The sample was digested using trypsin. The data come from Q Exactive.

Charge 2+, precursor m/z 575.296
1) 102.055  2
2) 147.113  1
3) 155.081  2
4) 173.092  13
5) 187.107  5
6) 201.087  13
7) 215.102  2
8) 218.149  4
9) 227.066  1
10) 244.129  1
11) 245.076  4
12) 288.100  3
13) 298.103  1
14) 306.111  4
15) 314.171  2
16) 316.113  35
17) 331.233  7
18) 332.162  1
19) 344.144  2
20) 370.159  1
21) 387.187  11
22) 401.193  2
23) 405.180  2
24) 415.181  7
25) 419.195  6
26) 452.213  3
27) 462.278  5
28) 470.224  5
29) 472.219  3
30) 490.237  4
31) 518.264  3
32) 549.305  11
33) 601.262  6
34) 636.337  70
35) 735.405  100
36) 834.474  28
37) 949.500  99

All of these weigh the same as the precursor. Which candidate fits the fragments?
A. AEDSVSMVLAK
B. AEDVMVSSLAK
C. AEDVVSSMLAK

Candidate C.

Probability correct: 99%
Fragment matches: {"147.113": "y1", "218.149": "y2", "331.233": "y3", "462.278": "y4", "549.305": "y5", "636.337": "y6", "735.405": "y7", "834.474": "y8", "949.500": "y9", "201.087": "b2", "316.113": "b3", "415.181": "b4", "298.103": "b3-H2O", "173.092": "a2", "387.187": "a4", "187.107": "VS internal", "215.102": "DV internal", "227.066": "ED-H2O internal", "245.076": "ED internal", "288.100": "SSM-H2O internal", "306.111": "SSM internal", "314.171": "DVV internal", "332.162": "SML internal", "344.144": "EDV internal", "405.180": "VSSM internal", "419.195": "SSML internal", "102.055": "Imm-E"}